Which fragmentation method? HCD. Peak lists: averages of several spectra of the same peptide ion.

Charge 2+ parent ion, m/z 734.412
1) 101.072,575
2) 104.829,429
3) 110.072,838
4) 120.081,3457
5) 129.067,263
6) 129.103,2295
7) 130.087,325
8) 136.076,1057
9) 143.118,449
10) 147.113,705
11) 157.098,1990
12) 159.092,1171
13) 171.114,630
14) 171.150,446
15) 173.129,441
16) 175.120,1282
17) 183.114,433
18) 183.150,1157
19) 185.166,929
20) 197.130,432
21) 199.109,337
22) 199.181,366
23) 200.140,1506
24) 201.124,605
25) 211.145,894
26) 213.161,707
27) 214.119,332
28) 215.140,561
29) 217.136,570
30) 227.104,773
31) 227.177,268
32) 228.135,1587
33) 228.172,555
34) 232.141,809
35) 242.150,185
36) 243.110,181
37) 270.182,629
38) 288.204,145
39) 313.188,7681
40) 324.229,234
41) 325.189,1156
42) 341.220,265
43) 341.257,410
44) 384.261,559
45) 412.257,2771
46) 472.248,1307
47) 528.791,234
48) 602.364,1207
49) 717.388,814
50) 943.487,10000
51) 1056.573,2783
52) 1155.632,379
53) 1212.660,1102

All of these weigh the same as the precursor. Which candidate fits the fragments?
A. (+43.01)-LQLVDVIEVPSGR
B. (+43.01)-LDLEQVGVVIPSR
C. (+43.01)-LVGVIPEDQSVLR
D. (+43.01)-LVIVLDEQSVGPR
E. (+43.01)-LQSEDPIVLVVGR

C, that is, (+43.01)-LVGVIPEDQSVLR. Matched b and y ions stand at 3 for A, 2 for B, 13 for C, 3 for D and 3 for E.

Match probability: 99%
Assigned peaks:
101.072: immonium Q
129.103: a1
157.098: b1
175.120: y1
183.150: int. IP-CO
185.166: int. VI-CO
199.109: int. PE-CO
211.145: int. IP
213.161: int. VI
227.104: int. PE
228.172: a2
270.182: int. GVI
288.204: y2
313.188: b3
384.261: a4
412.257: b4
472.248: y8(2+)
528.791: y9(2+)
602.364: y5
717.388: y6
943.487: y8
1056.573: y9
1155.632: y10
1212.660: y11